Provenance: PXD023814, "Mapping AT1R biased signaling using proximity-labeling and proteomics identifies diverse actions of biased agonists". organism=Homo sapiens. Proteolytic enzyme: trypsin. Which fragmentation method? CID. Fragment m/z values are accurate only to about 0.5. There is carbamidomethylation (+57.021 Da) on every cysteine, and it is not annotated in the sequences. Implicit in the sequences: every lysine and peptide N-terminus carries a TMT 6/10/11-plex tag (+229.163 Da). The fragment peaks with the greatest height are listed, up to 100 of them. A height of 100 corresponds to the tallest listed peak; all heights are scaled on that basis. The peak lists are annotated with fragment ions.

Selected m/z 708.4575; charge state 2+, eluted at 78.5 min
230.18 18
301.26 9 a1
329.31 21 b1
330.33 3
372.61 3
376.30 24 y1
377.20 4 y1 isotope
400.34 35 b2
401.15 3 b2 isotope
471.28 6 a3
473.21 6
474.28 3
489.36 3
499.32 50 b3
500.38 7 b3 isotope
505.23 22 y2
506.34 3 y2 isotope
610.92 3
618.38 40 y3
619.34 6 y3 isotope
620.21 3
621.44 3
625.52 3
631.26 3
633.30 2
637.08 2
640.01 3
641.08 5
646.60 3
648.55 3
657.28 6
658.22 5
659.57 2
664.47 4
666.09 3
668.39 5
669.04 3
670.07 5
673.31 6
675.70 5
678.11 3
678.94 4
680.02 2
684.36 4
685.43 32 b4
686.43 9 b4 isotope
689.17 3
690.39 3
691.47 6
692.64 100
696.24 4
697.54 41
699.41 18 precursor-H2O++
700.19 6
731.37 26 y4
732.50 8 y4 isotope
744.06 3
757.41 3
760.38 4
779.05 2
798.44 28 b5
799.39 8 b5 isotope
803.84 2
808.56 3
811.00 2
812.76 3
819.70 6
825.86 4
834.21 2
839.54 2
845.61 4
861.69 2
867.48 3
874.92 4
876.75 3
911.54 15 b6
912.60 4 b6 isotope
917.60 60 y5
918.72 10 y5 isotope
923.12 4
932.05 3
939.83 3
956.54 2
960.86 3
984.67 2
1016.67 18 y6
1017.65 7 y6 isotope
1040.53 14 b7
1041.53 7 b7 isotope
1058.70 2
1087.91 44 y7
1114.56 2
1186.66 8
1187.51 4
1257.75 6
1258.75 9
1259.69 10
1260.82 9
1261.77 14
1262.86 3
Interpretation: VAVWILEK (prob. 99%)
Calculated monoisotopic mass: 1414.8954 Da | Error: +3.6 ppm | Share of listed intensity explained: 56% | Cleavages seen: 7 of 7 | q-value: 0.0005 | From protein: Vang-like protein 2 (VANGL2, Q9ULK5) | Position in protein: 271-278 | Species: Homo sapiens | Order taken from the database: none